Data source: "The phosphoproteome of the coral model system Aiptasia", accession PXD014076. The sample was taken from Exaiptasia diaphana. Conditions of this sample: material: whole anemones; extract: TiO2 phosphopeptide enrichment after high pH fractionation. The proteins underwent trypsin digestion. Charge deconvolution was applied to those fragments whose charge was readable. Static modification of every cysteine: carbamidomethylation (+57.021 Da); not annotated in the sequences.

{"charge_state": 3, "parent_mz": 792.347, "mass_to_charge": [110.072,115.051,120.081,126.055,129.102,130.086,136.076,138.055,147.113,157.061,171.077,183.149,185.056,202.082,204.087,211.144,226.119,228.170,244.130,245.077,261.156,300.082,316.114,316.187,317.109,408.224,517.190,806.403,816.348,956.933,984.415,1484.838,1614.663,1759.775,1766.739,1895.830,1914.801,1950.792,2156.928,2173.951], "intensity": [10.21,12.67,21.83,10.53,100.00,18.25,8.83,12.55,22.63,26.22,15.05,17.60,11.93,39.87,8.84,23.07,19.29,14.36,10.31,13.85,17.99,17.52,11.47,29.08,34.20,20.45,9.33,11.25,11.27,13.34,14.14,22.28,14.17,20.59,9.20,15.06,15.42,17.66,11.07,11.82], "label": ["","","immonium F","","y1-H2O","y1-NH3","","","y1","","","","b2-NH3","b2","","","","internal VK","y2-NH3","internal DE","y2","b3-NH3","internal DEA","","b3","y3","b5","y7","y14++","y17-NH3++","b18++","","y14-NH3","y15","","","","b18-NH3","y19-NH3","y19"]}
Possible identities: {"SNDEAVKELTENNSPVSDFNK with a calcium ion in place of two protons (+37.947 Da); the site is not settled": "40%"}
Precursor neutral mass: 2374.019 Da